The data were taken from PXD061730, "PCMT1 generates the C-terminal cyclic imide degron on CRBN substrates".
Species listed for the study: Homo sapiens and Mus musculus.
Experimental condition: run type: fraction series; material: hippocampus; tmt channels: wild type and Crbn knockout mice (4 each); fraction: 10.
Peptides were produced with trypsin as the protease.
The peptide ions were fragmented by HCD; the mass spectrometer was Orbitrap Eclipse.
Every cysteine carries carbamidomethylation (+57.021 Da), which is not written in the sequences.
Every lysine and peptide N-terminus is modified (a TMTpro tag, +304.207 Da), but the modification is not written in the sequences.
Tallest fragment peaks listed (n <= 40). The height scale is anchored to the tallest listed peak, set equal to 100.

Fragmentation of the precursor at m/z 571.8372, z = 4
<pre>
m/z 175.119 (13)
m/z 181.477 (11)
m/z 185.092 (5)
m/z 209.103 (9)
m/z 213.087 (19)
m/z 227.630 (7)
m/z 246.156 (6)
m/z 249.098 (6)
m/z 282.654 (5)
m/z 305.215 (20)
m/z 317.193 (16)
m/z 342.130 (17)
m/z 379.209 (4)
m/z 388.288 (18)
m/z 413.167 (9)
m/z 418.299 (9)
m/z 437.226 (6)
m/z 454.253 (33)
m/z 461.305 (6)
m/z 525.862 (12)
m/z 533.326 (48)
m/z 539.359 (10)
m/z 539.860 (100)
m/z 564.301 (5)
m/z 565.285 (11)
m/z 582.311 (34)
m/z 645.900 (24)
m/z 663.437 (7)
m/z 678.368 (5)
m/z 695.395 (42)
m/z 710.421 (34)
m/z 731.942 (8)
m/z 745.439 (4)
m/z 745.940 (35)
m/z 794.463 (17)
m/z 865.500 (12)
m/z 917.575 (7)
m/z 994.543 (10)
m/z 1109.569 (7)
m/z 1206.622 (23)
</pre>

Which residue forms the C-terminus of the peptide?
The residue is arginine (R).

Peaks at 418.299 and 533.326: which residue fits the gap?
Delta = 115.027; match: aspartate (D) (residue mass 115.027).

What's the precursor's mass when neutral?
It comes to 2283.320 Da, via (m/z − 1.00728) × 4.

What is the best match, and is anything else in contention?
LDIKPDEAVLQHAAR, 0.99

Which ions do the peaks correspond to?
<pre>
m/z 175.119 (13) y1
m/z 181.477 (11) unknown
m/z 185.092 (5) int. PD-CO
m/z 209.103 (9) int. HA
m/z 213.087 (19) int. PD
m/z 227.630 (7) y4 2+
m/z 246.156 (6) y2
m/z 249.098 (6) unknown
m/z 282.654 (5) unknown
m/z 305.215 (20) cleaved tag
m/z 317.193 (16) y3
m/z 342.130 (17) int. PDE
m/z 379.209 (4) int. LQH
m/z 388.288 (18) unknown
m/z 413.167 (9) int. PDEA
m/z 418.299 (9) b1
m/z 437.226 (6) y4-NH3
m/z 454.253 (33) y4
m/z 461.305 (6) unknown
m/z 525.862 (12) unknown
m/z 533.326 (48) b2
m/z 539.359 (10) unknown
m/z 539.860 (100) b4 2+
m/z 564.301 (5) unknown
m/z 565.285 (11) y5-NH3
m/z 582.311 (34) y5
m/z 645.900 (24) b6 2+
m/z 663.437 (7) unknown
m/z 678.368 (5) y6-NH3
m/z 695.395 (42) y6
m/z 710.421 (34) b7 2+
m/z 731.942 (8) unknown
m/z 745.439 (4) unknown
m/z 745.940 (35) b8 2+
m/z 794.463 (17) y7
m/z 865.500 (12) y8
m/z 917.575 (7) unknown
m/z 994.543 (10) y9
m/z 1109.569 (7) y10
m/z 1206.622 (23) y11
</pre>

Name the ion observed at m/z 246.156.
It is y2 at m/z 246.156: the last 2 residues (AR), charge 1+.

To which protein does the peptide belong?
Apical junction component 1 homolog (Ajm1, A2AJA9, Mus musculus), residues 188 to 202.